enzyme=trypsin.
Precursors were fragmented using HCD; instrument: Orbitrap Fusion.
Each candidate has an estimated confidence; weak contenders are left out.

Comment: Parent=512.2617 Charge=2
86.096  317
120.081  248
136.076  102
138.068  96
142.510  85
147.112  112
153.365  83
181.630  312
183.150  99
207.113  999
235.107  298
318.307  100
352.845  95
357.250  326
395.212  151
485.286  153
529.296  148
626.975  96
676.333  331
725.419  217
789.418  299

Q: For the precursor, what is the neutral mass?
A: Taking the proton mass 1.00728 off the m/z and then multiplying by 2 gives 1022.509 Da.

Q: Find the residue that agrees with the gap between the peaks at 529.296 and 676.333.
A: The gap equals 147.037 and corresponds to methionine (M) with oxidation, which has a residue mass of 147.035.

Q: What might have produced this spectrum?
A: SFIM[Oxidation]GDPIK - 99%

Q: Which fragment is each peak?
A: 147.112 [y1]; 357.250 [y3]; 529.296 [y5]; 676.333 [y6]; 789.418 [y7]; 395.212 [y7++]; 235.107 [b2]; 725.419 [y7-CH4SO]; 207.113 [a2]; 86.096 [Imm-L/I]; 120.081 [Imm-F]

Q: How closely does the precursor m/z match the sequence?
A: The calculated m/z equals 512.2626; accordingly, the error equals -1.8 ppm.